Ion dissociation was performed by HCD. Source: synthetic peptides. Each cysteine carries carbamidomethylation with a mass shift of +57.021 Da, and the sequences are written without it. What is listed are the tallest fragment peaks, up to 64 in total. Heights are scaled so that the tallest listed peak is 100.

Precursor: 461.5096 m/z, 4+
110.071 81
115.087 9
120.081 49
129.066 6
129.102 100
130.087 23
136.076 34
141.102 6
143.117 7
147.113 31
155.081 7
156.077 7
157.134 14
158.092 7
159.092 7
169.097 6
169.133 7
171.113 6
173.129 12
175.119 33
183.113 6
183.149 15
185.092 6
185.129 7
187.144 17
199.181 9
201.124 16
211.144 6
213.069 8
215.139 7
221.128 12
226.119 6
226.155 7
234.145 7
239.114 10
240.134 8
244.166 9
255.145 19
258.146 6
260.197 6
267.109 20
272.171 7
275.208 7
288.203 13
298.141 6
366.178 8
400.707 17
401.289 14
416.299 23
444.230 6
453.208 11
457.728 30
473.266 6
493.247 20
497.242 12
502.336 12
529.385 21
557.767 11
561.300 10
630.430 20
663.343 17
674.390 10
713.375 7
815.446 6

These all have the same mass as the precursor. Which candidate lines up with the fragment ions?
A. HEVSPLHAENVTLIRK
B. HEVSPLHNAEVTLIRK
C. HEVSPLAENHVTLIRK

Result: B, HEVSPLHNAEVTLIRK. The b and y ions that match come to 10 for A, 12 for B and 9 for C.

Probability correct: 99%
What each peak is:
- 110.071: immonium H
- 129.102: y1-H2O+
- 130.087: y1-NH3+
- 147.113: y1+
- 239.114: a2+
- 267.109: b2+
- 366.178: b3+
- 400.707: b7++
- 416.299: y3+
- 453.208: b4+
- 457.728: b8++
- 493.247: b9++
- 529.385: y4+
- 557.767: b10++
- 630.430: y5+
- 663.343: b6+